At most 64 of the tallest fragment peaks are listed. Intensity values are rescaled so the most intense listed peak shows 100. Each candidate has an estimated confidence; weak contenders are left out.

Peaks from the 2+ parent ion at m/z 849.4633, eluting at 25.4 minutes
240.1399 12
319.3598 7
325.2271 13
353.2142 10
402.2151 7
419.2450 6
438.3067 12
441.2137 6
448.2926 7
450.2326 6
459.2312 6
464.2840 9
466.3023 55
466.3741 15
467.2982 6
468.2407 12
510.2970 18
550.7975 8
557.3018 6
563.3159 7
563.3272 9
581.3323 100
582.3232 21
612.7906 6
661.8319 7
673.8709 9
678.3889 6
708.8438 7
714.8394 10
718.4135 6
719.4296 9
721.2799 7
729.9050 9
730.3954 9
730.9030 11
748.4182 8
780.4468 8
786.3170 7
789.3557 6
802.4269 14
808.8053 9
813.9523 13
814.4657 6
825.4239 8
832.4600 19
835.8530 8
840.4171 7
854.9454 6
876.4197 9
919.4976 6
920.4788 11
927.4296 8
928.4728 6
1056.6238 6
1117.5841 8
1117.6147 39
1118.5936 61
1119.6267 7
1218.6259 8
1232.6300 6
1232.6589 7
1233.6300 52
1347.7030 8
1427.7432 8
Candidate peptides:
  APAILDPTSNSVLFPR (99%)
Modifications: none; Bond coverage: 10 of 15; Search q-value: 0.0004
Matched peaks:
240.1399 12 none
319.3598 7 none
325.2271 13 a4
353.2142 10 b4
402.2151 7 y3-NH3
419.2450 6 y3
438.3067 12 a5
441.2137 6 none
448.2926 7 b5-H2O
450.2326 6 none
459.2312 6 none
464.2840 9 none
466.3023 55 b5
466.3741 15 none
467.2982 6 none
468.2407 12 none
510.2970 18 int PAILD
550.7975 8 y10-NH3^2
557.3018 6 none
563.3159 7 b6-H2O
563.3272 9 none
581.3323 100 b6
582.3232 21 none
612.7906 6 none
661.8319 7 none
673.8709 9 none
678.3889 6 b7
708.8438 7 none
714.8394 10 none
718.4135 6 y6
719.4296 9 none
721.2799 7 none
729.9050 9 y13^2
730.3954 9 none
730.9030 11 none
748.4182 8 none
780.4468 8 none
786.3170 7 none
789.3557 6 none
802.4269 14 none
808.8053 9 none
813.9523 13 y15^2
814.4657 6 y7-H2O
825.4239 8 none
832.4600 19 y7
835.8530 8 none
840.4171 7 none
854.9454 6 none
876.4197 9 none
919.4976 6 y8
920.4788 11 none
927.4296 8 none
928.4728 6 none
1056.6238 6 none
1117.5841 8 none
1117.6147 39 y10
1118.5936 61 none
1119.6267 7 none
1218.6259 8 none
1232.6300 6 y11
1232.6589 7 none
1233.6300 52 none
1347.7030 8 none
1427.7432 8 none

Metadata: The study's record names Pichia kudriavzevii and Pichia kluyveri. Tryptic peptides (200 ng) separated on nanoElute C18 column with 20-min gradient; timsTOF Pro 2, DDA-PASEF, m/z 100–1700, label-free; identification with PEAKS. The sample: material: cells from culture; treatment: mono-culture. Digestion of the proteins employed trypsin. Measured on timsTOF Pro.